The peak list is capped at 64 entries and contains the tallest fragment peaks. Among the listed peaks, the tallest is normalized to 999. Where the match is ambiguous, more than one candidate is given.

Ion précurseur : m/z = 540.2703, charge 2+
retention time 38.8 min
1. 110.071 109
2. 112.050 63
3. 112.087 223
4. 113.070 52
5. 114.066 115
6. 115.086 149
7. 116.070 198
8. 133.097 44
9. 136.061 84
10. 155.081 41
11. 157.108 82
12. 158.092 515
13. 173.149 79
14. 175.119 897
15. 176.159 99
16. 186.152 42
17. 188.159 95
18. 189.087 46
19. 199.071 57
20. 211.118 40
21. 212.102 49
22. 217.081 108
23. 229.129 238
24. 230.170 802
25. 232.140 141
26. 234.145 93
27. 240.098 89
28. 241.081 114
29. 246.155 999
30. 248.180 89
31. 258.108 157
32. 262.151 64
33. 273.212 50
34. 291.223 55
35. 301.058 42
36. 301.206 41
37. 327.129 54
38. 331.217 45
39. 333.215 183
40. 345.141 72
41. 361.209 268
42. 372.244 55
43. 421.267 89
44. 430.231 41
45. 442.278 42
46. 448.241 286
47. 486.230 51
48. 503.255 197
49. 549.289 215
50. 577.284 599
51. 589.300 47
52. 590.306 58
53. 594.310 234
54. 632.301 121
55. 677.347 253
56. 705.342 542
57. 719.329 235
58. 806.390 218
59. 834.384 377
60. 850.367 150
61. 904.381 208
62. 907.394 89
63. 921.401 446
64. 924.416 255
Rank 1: [TMT6plex]-MSEQEAR
Match confidence: high, 99%
Molecular formula: C40[13C]4H75N12[15N]O16S
Calculated mass: 1078.5280 Da
Mass error: -1.8 ppm
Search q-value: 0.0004
Organism: Homo sapiens
Residues whose order the peaks leave open: none
Peak identities: 112.087 immonium R-NH3 | 157.108 y1-H2O | 158.092 y1-NH3 | 175.119 y1 | 189.087 internal SE-CO | 199.071 internal SE-H2O | 217.081 internal SE | 229.129 y2-NH3 | 230.170 tag ion | 240.098 internal EQ-H2O | 246.155 y2 | 258.108 internal EQ | 327.129 internal SEQ-H2O | 333.215 a1 | 345.141 internal SEQ | 361.209 b1 | 430.231 b2-H2O | 448.241 b2 | 486.230 y4-NH3 | 503.255 y4 | 549.289 a3 | 577.284 b3 | 632.301 y5 | 677.347 a4 | 705.342 b4 | 719.329 y6 | 806.390 a5 | 834.384 b5

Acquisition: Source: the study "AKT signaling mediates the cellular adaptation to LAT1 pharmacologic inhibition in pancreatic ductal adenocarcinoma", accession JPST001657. This sample is of Homo sapiens origin. The sample: strain: MIA PaCa-2; material: cells. The proteins had been digested by trypsin. Measured on Q Exactive.